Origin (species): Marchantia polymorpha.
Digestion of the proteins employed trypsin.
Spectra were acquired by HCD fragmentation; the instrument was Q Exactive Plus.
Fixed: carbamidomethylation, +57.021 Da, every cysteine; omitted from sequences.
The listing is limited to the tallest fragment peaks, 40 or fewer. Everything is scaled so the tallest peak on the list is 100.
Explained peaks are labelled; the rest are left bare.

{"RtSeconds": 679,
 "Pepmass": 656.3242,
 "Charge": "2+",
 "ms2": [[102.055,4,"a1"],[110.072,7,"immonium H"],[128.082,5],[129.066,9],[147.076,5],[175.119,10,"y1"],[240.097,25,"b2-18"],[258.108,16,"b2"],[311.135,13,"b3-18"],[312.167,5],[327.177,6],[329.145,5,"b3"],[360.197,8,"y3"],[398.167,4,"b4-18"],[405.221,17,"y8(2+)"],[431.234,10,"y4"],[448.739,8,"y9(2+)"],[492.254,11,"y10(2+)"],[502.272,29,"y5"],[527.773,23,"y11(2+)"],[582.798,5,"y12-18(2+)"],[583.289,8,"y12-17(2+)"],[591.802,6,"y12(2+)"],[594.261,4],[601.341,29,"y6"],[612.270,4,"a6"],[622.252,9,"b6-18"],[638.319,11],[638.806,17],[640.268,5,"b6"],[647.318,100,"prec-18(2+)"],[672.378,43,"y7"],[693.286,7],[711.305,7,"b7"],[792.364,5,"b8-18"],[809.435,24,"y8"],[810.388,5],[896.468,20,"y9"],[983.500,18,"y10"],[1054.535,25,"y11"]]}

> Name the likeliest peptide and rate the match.
EQASSHAVAAANR
Match confidence: secure

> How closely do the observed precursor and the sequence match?
That is an error of +0.9 ppm, since the calculated m/z is 656.3236.